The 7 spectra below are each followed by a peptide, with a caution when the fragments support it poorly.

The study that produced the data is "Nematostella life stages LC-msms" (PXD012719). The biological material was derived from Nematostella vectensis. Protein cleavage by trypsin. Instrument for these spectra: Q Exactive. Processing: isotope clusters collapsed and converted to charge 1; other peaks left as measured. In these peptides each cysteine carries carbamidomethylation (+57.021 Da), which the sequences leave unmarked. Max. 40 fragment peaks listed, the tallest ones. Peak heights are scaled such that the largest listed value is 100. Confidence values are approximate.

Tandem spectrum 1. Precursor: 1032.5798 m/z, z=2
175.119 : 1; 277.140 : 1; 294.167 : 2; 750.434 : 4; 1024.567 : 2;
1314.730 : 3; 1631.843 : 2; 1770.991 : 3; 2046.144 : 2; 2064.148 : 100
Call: HRPIGIGVQGLADAFILMR
Probability: 0.60
Also possible: something unlisted (0.40)
Labelled peaks:
175.119 : 1 [y1]; 277.140 : 1 [b2-NH3]; 294.167 : 2 [b2]; 750.434 : 4 [y6]; 1024.567 : 2 [n/a];
1314.730 : 3 [b13]; 1631.843 : 2 [n/a]; 1770.991 : 3 [y17]; 2046.144 : 2 [n/a]; 2064.148 : 100 [precursor]

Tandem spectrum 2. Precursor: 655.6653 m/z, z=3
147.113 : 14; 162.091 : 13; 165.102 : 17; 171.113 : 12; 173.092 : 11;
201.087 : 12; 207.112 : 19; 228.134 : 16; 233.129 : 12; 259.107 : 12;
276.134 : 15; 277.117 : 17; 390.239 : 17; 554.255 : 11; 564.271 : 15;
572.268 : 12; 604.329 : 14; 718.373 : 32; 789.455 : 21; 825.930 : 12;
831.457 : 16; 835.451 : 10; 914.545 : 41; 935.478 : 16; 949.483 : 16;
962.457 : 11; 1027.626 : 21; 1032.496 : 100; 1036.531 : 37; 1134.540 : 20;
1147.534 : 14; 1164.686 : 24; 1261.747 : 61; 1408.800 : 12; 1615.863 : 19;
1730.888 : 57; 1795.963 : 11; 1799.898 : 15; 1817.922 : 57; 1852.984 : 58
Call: FSDLDRLDTALNDVTAAK
Probability: 0.90
Labelled peaks:
147.113 : 14 [y1]; 162.091 : 13 [n/a]; 165.102 : 17 [n/a]; 171.113 : 12 [n/a]; 173.092 : 11 [n/a];
201.087 : 12 [n/a]; 207.112 : 19 [a2]; 228.134 : 16 [n/a]; 233.129 : 12 [n/a]; 259.107 : 12 [n/a];
276.134 : 15 [n/a]; 277.117 : 17 [n/a]; 390.239 : 17 [n/a]; 554.255 : 11 [n/a]; 564.271 : 15 [n/a];
572.268 : 12 [n/a]; 604.329 : 14 [y6]; 718.373 : 32 [y7]; 789.455 : 21 [n/a]; 825.930 : 12 [n/a];
831.457 : 16 [y8]; 835.451 : 10 [n/a]; 914.545 : 41 [n/a]; 935.478 : 16 [n/a]; 949.483 : 16 [n/a];
962.457 : 11 [b8]; 1027.626 : 21 [n/a]; 1032.496 : 100 [n/a]; 1036.531 : 37 [n/a]; 1134.540 : 20 [b10];
1147.534 : 14 [n/a]; 1164.686 : 24 [n/a]; 1261.747 : 61 [n/a]; 1408.800 : 12 [n/a]; 1615.863 : 19 [y15];
1730.888 : 57 [y16]; 1795.963 : 11 [n/a]; 1799.898 : 15 [y17-H2O]; 1817.922 : 57 [y17]; 1852.984 : 58 [n/a]

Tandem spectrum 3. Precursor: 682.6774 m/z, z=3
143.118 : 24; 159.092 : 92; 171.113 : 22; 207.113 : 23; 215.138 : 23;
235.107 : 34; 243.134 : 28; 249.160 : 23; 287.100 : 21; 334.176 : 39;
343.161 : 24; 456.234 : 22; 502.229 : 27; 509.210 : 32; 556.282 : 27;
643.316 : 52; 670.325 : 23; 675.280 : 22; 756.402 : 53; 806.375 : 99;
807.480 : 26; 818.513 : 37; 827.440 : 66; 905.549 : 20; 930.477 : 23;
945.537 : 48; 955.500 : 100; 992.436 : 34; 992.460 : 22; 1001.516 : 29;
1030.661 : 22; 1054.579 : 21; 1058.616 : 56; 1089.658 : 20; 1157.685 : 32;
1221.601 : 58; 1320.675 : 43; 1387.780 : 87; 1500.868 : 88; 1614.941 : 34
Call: HGAQDPSLWVQALSYFAR
Probability: 0.90
Labelled peaks:
143.118 : 24 [n/a]; 159.092 : 92 [imm W]; 171.113 : 22 [n/a]; 207.113 : 23 [n/a]; 215.138 : 23 [n/a];
235.107 : 34 [n/a]; 243.134 : 28 [n/a]; 249.160 : 23 [n/a]; 287.100 : 21 [n/a]; 334.176 : 39 [n/a];
343.161 : 24 [n/a]; 456.234 : 22 [n/a]; 502.229 : 27 [n/a]; 509.210 : 32 [b5]; 556.282 : 27 [y4];
643.316 : 52 [y5]; 670.325 : 23 [n/a]; 675.280 : 22 [b7-H2O]; 756.402 : 53 [y6]; 806.375 : 99 [b8];
807.480 : 26 [n/a]; 818.513 : 37 [n/a]; 827.440 : 66 [y7]; 905.549 : 20 [n/a]; 930.477 : 23 [n/a];
945.537 : 48 [n/a]; 955.500 : 100 [y8]; 992.436 : 34 [n/a]; 992.460 : 22 [b9]; 1001.516 : 29 [n/a];
1030.661 : 22 [n/a]; 1054.579 : 21 [y9]; 1058.616 : 56 [n/a]; 1089.658 : 20 [n/a]; 1157.685 : 32 [n/a];
1221.601 : 58 [n/a]; 1320.675 : 43 [n/a]; 1387.780 : 87 [n/a]; 1500.868 : 88 [n/a]; 1614.941 : 34 [n/a]

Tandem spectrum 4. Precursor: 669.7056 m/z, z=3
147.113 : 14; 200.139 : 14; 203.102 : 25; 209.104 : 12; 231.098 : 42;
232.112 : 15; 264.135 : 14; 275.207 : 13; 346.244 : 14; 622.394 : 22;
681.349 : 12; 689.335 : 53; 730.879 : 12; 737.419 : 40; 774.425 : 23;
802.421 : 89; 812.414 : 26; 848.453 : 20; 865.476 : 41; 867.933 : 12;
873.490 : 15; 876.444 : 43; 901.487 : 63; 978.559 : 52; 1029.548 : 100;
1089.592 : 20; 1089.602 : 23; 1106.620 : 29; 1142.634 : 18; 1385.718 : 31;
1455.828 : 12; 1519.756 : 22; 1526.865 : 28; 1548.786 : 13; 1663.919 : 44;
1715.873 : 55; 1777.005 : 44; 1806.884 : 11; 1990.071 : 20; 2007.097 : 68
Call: TEIHAHLVQLQDYLAKK
Probability: 0.99
Labelled peaks:
147.113 : 14 [y1]; 200.139 : 14 [internal AK]; 203.102 : 25 [a2]; 209.104 : 12 [internal HA]; 231.098 : 42 [b2];
232.112 : 15 [n/a]; 264.135 : 14 [n/a]; 275.207 : 13 [y2]; 346.244 : 14 [y3]; 622.394 : 22 [y5];
681.349 : 12 [n/a]; 689.335 : 53 [b6]; 730.879 : 12 [n/a]; 737.419 : 40 [y6]; 774.425 : 23 [a7];
802.421 : 89 [b7]; 812.414 : 26 [n/a]; 848.453 : 20 [y7-NH3]; 865.476 : 41 [y7]; 867.933 : 12 [n/a];
873.490 : 15 [a8]; 876.444 : 43 [n/a]; 901.487 : 63 [b8]; 978.559 : 52 [y8]; 1029.548 : 100 [b9];
1089.592 : 20 [y9-NH3]; 1089.602 : 23 [n/a]; 1106.620 : 29 [y9]; 1142.634 : 18 [b10]; 1385.718 : 31 [b12];
1455.828 : 12 [y12]; 1519.756 : 22 [n/a]; 1526.865 : 28 [y13]; 1548.786 : 13 [b13]; 1663.919 : 44 [y14];
1715.873 : 55 [b15-NH3]; 1777.005 : 44 [y15]; 1806.884 : 11 [n/a]; 1990.071 : 20 [n/a]; 2007.097 : 68 [precursor]

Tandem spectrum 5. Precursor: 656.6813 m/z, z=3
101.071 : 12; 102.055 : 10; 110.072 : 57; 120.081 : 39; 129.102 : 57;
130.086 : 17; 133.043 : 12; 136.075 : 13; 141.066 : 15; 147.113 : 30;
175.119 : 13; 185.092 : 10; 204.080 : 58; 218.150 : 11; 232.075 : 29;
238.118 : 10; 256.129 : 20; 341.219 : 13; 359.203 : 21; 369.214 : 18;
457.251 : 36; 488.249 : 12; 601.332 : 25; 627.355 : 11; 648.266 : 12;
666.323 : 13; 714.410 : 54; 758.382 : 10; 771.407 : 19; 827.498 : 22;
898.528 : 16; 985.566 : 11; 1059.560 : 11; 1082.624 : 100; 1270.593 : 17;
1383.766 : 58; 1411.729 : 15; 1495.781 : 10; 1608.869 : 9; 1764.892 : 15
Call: INKEHTVLDFGSGLGGPAR
Probability: 0.60
Also possible: something unlisted (0.40)
Labelled peaks:
101.071 : 12 [n/a]; 102.055 : 10 [imm E]; 110.072 : 57 [imm H]; 120.081 : 39 [imm F]; 129.102 : 57 [n/a];
130.086 : 17 [n/a]; 133.043 : 12 [n/a]; 136.075 : 13 [n/a]; 141.066 : 15 [n/a]; 147.113 : 30 [n/a];
175.119 : 13 [y1]; 185.092 : 10 [n/a]; 204.080 : 58 [n/a]; 218.150 : 11 [n/a]; 232.075 : 29 [n/a];
238.118 : 10 [n/a]; 256.129 : 20 [n/a]; 341.219 : 13 [n/a]; 359.203 : 21 [n/a]; 369.214 : 18 [n/a];
457.251 : 36 [y5]; 488.249 : 12 [n/a]; 601.332 : 25 [n/a]; 627.355 : 11 [y7]; 648.266 : 12 [n/a];
666.323 : 13 [n/a]; 714.410 : 54 [n/a]; 758.382 : 10 [n/a]; 771.407 : 19 [y9]; 827.498 : 22 [n/a];
898.528 : 16 [n/a]; 985.566 : 11 [n/a]; 1059.560 : 11 [n/a]; 1082.624 : 100 [n/a]; 1270.593 : 17 [n/a];
1383.766 : 58 [n/a]; 1411.729 : 15 [n/a]; 1495.781 : 10 [n/a]; 1608.869 : 9 [n/a]; 1764.892 : 15 [n/a]

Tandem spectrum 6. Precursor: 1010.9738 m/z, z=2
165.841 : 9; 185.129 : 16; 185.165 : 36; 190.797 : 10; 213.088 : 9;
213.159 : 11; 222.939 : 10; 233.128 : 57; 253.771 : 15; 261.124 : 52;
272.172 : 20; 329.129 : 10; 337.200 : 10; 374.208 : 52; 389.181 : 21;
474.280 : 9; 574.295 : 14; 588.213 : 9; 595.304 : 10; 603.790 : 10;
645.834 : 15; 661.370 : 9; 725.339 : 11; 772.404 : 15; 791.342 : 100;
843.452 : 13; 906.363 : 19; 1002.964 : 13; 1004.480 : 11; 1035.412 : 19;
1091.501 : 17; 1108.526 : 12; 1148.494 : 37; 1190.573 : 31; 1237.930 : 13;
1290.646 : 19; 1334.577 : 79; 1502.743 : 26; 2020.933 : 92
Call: IAEPYIWLEDPDSDETK
Probability: 0.90
Labelled peaks:
165.841 : 9 [n/a]; 185.129 : 16 [b2]; 185.165 : 36 [n/a]; 190.797 : 10 [n/a]; 213.088 : 9 [n/a];
213.159 : 11 [n/a]; 222.939 : 10 [n/a]; 233.128 : 57 [n/a]; 253.771 : 15 [n/a]; 261.124 : 52 [n/a];
272.172 : 20 [n/a]; 329.129 : 10 [n/a]; 337.200 : 10 [n/a]; 374.208 : 52 [internal PYI]; 389.181 : 21 [n/a];
474.280 : 9 [n/a]; 574.295 : 14 [b5]; 588.213 : 9 [n/a]; 595.304 : 10 [n/a]; 603.790 : 10 [n/a];
645.834 : 15 [n/a]; 661.370 : 9 [n/a]; 725.339 : 11 [n/a]; 772.404 : 15 [n/a]; 791.342 : 100 [y7];
843.452 : 13 [n/a]; 906.363 : 19 [y8]; 1002.964 : 13 [n/a]; 1004.480 : 11 [n/a]; 1035.412 : 19 [y9];
1091.501 : 17 [n/a]; 1108.526 : 12 [n/a]; 1148.494 : 37 [y10]; 1190.573 : 31 [n/a]; 1237.930 : 13 [n/a];
1290.646 : 19 [n/a]; 1334.577 : 79 [y11]; 1502.743 : 26 [n/a]; 2020.933 : 92 [precursor]

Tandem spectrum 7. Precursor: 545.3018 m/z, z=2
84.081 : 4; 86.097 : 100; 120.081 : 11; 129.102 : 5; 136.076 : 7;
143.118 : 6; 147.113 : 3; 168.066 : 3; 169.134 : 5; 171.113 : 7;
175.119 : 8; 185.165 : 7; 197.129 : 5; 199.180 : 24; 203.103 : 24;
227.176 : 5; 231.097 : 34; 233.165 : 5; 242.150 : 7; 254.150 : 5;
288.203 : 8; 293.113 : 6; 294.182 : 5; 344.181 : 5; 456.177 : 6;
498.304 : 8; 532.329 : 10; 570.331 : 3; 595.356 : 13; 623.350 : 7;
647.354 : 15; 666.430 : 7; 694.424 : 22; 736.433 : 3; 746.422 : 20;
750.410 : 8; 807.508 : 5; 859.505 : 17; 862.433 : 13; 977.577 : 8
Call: TEIVDLMLR
Probability: 0.99
Labelled peaks:
84.081 : 4 [n/a]; 86.097 : 100 [imm L/I]; 120.081 : 11 [n/a]; 129.102 : 5 [n/a]; 136.076 : 7 [n/a];
143.118 : 6 [n/a]; 147.113 : 3 [n/a]; 168.066 : 3 [n/a]; 169.134 : 5 [n/a]; 171.113 : 7 [n/a];
175.119 : 8 [y1]; 185.165 : 7 [n/a]; 197.129 : 5 [n/a]; 199.180 : 24 [n/a]; 203.103 : 24 [a2];
227.176 : 5 [n/a]; 231.097 : 34 [b2]; 233.165 : 5 [n/a]; 242.150 : 7 [n/a]; 254.150 : 5 [n/a];
288.203 : 8 [y2]; 293.113 : 6 [n/a]; 294.182 : 5 [n/a]; 344.181 : 5 [b3]; 456.177 : 6 [n/a];
498.304 : 8 [n/a]; 532.329 : 10 [y4]; 570.331 : 3 [n/a]; 595.356 : 13 [n/a]; 623.350 : 7 [n/a];
647.354 : 15 [y5]; 666.430 : 7 [n/a]; 694.424 : 22 [n/a]; 736.433 : 3 [n/a]; 746.422 : 20 [y6];
750.410 : 8 [n/a]; 807.508 : 5 [n/a]; 859.505 : 17 [y7]; 862.433 : 13 [n/a]; 977.577 : 8 [n/a]